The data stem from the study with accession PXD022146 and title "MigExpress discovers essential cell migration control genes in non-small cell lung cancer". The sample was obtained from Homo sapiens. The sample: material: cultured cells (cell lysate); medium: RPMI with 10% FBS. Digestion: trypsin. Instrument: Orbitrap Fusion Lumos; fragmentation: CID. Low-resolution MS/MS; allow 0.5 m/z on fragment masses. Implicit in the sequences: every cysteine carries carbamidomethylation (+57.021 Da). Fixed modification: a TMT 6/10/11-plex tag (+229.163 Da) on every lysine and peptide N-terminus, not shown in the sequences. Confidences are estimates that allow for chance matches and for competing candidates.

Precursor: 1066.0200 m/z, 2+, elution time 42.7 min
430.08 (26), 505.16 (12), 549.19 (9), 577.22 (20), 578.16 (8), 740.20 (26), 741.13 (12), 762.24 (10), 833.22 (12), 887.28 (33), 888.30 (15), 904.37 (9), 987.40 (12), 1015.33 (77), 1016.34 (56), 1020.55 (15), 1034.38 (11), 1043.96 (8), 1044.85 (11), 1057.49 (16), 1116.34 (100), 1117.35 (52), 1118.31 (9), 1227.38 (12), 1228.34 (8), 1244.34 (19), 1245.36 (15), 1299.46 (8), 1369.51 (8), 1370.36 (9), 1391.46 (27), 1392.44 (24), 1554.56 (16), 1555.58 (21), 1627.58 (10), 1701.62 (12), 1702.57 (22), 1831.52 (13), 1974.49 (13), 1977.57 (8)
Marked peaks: 505.16: y4; 762.24: y6; 833.22: y7; 1116.34: y9; 1244.34: y10; 1391.46: y11; 1554.56: y12; 1701.62: y13; 430.08: b2; 577.22: b3; 740.20: b4; 887.28: b5; 1015.33: b6; 1369.51: b9; 1227.38: y10-NH3; 549.19: a3; 987.40: a6; 578.16: b3 isotope; 741.13: b4 isotope; 888.30: b5 isotope; 1016.34: b6 isotope; 1117.35: y9 isotope; 1228.34: y10-NH3 isotope; 1245.36: y10 isotope; 1392.44: y11 isotope
Candidate: AEFYFQPWAQEAVCR
P(correct): 99%
Alternatives: none found
PTMs: only the fixed ones | Chemical formula: C96[13C]4H140N23[15N]O26S | Monoisotopic mass: 2130.0196 Da | Mass error: +2.7 ppm | Matched intensity: 77% | Protein: SWI/SNF-related matrix-associated actin-dependent regulator of chromatin subfamily D member 1 (SMARCD1, Q96GM5) | Neutral mass: 2130.025 Da | Order taken from the database: A1-E2, P7-W8, Q10-E11, A12-R15